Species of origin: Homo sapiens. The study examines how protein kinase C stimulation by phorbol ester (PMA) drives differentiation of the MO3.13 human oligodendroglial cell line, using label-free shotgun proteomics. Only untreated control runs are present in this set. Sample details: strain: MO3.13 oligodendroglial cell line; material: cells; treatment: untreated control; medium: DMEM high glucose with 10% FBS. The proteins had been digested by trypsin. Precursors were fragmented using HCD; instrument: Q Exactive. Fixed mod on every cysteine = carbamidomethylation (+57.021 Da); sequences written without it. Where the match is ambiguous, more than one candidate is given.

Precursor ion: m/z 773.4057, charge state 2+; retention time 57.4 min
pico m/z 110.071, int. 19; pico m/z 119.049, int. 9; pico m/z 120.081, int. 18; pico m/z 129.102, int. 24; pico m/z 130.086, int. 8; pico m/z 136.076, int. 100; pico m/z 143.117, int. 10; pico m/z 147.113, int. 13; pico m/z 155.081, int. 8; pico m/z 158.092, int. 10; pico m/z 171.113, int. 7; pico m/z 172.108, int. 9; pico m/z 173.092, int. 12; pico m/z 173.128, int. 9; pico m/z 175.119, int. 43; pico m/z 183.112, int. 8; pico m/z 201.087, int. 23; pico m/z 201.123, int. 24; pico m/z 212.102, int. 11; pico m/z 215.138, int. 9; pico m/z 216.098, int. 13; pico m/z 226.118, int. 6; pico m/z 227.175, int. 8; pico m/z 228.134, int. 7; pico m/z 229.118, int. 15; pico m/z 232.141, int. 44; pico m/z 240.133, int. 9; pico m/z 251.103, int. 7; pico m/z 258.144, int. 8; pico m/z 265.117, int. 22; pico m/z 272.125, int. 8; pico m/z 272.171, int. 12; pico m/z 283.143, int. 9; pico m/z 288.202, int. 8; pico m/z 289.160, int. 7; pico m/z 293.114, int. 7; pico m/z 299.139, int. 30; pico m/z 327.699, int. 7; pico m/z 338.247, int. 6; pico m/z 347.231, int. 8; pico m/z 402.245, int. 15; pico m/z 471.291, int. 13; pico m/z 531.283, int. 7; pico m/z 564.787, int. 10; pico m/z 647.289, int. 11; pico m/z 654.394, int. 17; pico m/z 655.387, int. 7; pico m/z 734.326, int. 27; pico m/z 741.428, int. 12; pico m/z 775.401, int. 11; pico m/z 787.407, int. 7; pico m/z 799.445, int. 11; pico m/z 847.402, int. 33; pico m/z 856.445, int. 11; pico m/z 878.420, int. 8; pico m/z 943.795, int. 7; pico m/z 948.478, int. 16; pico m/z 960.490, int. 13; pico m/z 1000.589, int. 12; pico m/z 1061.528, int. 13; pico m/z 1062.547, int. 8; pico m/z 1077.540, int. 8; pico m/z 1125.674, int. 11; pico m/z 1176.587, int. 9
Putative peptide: LGVTNTIISHYDGR (0.99)
Elemental formula: C67H108N20O22
Calculated monoisotopic mass: 1544.7947 Da
Error: +1.4 ppm
Bonds covered: 8 of 13
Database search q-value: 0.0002
Protein: 28S rRNA (cytosine(4447)-C(5))-methyltransferase (NOP2, P46087)
Residues: 432-445
Organism: Homo sapiens
Order not fixed by the main ion series: L1-G2, V3-N5, H10-D12
Peak assignments: H immonium (110.071), Y immonium (136.076), a2 (143.117), y1-NH3 (158.092), b2 (171.113), y1 (175.119), y2 (232.141), GVT-H2O internal (240.133), GVT internal (258.144), y5 (647.289), y6 (734.326), y7 (847.402), y8 (960.490), y9 (1061.528)